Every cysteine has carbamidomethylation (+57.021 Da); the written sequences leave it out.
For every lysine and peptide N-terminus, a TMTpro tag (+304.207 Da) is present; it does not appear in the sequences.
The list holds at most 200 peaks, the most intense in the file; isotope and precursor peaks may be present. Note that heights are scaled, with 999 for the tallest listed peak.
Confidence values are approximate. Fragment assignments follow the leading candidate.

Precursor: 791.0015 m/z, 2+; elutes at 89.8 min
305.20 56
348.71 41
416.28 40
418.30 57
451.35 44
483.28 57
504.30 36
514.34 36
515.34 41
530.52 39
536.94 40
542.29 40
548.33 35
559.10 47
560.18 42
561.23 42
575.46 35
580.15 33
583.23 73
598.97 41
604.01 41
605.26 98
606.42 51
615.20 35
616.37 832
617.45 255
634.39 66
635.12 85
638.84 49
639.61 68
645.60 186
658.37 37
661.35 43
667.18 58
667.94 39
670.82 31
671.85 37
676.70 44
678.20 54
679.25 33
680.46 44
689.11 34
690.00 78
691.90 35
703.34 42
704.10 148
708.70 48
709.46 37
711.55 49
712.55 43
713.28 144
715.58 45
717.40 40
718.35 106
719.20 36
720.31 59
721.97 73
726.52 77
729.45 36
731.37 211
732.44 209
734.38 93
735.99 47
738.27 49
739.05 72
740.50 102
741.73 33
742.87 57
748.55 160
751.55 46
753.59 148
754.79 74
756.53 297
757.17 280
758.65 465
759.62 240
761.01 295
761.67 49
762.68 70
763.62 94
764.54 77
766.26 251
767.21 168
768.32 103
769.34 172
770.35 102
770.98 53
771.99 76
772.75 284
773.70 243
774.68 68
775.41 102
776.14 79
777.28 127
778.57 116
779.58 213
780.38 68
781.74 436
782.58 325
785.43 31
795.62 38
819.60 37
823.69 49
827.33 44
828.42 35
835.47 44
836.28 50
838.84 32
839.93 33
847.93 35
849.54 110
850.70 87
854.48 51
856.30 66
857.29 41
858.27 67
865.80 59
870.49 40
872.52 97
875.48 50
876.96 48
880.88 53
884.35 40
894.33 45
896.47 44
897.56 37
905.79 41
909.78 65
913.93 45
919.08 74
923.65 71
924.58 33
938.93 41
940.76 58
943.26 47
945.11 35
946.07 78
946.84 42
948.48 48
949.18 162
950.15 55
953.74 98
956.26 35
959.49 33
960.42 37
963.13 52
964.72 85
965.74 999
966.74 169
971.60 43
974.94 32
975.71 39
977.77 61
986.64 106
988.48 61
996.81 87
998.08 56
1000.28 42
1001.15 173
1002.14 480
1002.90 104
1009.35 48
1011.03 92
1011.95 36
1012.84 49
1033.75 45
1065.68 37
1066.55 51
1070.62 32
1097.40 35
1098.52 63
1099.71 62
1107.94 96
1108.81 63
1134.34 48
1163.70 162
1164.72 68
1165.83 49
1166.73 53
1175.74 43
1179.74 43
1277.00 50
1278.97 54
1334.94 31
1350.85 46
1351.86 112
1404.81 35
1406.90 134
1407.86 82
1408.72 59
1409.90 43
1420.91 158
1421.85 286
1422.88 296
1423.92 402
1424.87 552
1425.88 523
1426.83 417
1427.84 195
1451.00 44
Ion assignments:
ion	m/z
y3 +LQR	416.28
y4 +V	515.34
y5 +T	616.37
y6 +D	731.37
y7 +K	1163.70
b1 +I	418.30
b3 +KD	965.74
b7	1406.90
b7²⁺	704.10
parent-H2O²⁺	781.74
y5 isotope	617.45
b3 isotope	966.74
y7 isotope	1164.72
b7 isotope	1407.86
Hits:
* IKDTVLQR	98%
Modified residues: only the fixed ones
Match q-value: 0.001
Precursor neutral mass: 1579.988 Da

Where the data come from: The specimen is from Homo sapiens. The sample: strain: HEK293A; material: cells; extract: streptavidin pulldown of biotinylated proteins; multiplexed conditions: Galphaq(Q209L)-TurboID, Galphaq(wild type)-TurboID, TurboID-CaaX control. Peptides were produced with trypsin as the protease. MS2 spectra: CID, acquired on Orbitrap Fusion. Fragment tolerance: 0.5 m/z.